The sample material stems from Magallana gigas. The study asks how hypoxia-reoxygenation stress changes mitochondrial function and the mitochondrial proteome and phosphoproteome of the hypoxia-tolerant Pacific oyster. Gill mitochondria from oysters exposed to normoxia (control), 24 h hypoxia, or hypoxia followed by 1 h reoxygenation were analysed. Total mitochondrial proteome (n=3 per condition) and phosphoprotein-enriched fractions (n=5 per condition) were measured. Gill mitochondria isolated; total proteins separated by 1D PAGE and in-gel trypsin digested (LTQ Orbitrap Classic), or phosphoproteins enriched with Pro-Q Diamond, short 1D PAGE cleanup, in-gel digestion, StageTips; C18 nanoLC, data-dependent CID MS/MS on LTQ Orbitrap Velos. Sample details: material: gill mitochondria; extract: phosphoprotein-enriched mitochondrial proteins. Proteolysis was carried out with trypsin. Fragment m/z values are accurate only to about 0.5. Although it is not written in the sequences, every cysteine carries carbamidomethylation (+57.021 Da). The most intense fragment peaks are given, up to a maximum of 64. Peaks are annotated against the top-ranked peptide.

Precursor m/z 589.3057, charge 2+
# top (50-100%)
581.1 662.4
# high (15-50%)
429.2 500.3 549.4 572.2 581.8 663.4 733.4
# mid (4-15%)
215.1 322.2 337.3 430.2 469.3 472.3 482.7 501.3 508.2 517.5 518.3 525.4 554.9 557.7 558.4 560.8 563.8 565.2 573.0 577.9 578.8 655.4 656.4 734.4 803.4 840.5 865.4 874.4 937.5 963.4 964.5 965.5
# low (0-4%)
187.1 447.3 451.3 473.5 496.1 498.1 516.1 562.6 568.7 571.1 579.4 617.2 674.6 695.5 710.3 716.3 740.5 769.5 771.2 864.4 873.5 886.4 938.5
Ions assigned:
| m/z | ion |
|---|---|
| 662.4 | y6 |
| 864.4 | y8 |
| 963.4 | y9 |
| 215.1 | b2 |
| 429.2 | b4 |
| 656.4 | b7-H2O |
| 187.1 | a2 |
| 581.1 | precursor-NH3++ |
| 430.2 | b4 isotope |
| 663.4 | y6 isotope |
Peptide matches:
1. TIVDSGTTDLR	90%
Chemical formula: C48H84N14O20 | Monoisotopic mass: 1176.5986 Da | Share of listed intensity explained: 40% | Backbone bonds with an ion: 4 of 10 | Precursor neutral mass: 1176.597 Da | Order not shown by the fragments: T1-I2, G6-R11